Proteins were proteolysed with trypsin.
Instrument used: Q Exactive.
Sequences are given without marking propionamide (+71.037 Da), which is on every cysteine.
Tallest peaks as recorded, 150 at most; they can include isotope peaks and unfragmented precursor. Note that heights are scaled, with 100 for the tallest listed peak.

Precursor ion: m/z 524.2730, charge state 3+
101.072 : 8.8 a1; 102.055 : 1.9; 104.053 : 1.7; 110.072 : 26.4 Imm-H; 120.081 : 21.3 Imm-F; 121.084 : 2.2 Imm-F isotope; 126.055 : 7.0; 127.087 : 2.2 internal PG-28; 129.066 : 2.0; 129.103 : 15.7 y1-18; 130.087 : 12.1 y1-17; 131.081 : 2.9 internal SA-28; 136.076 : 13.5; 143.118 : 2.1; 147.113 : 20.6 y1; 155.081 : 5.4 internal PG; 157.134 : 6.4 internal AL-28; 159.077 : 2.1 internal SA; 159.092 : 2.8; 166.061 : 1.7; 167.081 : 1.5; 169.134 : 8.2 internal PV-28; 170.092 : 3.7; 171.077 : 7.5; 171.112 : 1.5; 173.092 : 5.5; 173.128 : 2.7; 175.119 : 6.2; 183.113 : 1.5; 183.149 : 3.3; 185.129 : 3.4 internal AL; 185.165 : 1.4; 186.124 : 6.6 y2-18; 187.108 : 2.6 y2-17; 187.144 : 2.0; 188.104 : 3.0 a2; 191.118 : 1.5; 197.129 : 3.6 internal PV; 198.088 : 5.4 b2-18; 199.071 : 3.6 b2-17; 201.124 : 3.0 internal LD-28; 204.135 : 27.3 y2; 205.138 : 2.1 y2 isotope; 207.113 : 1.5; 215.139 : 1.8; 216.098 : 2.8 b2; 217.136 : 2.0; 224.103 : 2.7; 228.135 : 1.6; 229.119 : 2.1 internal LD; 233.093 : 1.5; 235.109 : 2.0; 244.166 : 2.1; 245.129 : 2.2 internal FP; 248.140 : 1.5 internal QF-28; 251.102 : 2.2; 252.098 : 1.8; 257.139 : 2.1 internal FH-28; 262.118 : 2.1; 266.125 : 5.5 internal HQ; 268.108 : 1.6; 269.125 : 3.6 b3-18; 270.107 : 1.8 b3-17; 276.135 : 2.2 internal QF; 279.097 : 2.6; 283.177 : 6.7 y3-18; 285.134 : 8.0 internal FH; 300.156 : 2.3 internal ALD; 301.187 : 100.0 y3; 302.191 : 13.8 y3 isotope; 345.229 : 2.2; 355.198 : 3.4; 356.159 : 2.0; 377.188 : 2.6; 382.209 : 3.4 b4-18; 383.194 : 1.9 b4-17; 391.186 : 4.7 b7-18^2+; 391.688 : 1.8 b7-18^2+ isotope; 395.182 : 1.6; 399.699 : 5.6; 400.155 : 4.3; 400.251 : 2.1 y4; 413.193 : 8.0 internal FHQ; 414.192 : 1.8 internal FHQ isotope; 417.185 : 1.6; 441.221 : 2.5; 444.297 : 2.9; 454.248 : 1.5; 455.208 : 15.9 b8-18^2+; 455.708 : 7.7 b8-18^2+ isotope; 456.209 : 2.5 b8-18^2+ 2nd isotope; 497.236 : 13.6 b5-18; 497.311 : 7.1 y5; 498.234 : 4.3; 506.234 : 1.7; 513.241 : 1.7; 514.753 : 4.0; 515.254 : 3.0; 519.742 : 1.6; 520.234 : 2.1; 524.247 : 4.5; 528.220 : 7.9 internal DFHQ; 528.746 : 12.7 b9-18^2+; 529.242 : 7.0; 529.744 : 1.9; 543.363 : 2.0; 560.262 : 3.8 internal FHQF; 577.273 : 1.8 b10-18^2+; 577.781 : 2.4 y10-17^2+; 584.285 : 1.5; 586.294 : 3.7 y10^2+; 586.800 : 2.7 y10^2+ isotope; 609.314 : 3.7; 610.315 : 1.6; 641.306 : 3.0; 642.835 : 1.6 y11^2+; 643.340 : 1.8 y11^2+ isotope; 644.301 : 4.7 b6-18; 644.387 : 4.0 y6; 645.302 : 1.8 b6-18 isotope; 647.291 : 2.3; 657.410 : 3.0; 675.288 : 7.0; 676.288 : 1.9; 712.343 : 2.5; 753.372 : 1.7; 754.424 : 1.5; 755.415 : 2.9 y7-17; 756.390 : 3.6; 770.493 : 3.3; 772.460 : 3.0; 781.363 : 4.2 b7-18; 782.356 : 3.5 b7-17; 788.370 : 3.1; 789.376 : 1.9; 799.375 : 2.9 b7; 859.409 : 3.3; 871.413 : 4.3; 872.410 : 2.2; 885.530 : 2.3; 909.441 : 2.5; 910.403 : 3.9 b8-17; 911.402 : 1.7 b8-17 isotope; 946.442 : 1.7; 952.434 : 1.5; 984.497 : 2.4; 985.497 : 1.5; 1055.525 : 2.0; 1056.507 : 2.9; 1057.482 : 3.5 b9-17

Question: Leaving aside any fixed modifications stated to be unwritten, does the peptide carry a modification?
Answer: No.

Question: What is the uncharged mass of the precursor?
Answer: From (m/z − 1.00728) × 3 we get 1569.797 Da.

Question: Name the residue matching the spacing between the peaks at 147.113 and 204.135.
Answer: Peak-to-peak difference 57.022; matches glycine (G), residue mass 57.021.

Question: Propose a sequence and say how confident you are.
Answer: {"QSALDFHQFPVPGK": "99%"}

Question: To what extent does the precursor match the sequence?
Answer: From the calculated m/z, 524.2719, an error of +2.0 ppm follows.